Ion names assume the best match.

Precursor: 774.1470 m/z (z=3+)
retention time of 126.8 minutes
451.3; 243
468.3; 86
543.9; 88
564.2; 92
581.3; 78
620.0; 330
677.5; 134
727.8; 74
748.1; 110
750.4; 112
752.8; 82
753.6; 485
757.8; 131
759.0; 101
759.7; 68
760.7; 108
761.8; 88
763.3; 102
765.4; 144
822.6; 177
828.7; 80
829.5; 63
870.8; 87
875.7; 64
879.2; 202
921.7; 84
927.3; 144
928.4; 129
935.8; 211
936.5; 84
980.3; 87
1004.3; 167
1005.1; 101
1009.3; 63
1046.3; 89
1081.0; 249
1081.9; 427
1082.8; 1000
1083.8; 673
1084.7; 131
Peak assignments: 451.3 y1 | 468.3 b1 | 564.2 y2 | 581.3 b2 | 620.0 y5++ | 677.5 y3 or y6++ | 727.8 y7++ | 753.6 b4 | 757.8 b8++ | 822.6 b9++ | 870.8 y10++ | 879.2 b10++ | 935.8 b11++ | 1082.8 b7 | 1083.8 b7 M+1
Best candidate: (+304.21)-YIATITDK(+304.21)ELLK(+304.21) 99%
Chemical formula: C89[13C]21H185N17[15N]6O29
Monoisotopic mass: 2319.4235 Da
Share of listed intensity explained: 57%
Backbone bonds with an ion: 9 of 11
Residues the ladder does not order: A3-T4, T6-D7

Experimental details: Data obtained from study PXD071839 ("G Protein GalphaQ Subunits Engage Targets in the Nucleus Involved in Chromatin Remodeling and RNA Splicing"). Taxon: Homo sapiens. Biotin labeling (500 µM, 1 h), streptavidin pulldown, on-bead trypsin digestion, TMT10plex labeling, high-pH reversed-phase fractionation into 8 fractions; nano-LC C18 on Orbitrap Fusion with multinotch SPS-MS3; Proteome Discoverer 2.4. Recorded for this sample: strain: HEK293A; material: cells; extract: streptavidin pulldown of biotinylated proteins; multiplexed conditions: Galphaq(Q209L)-TurboID, Galphaq(wild type)-TurboID, TurboID-CaaX control. The enzyme used for digestion was trypsin. Instrument and fragmentation method: Orbitrap Fusion, CID. Low-resolution MS/MS; allow 0.5 m/z on fragment masses.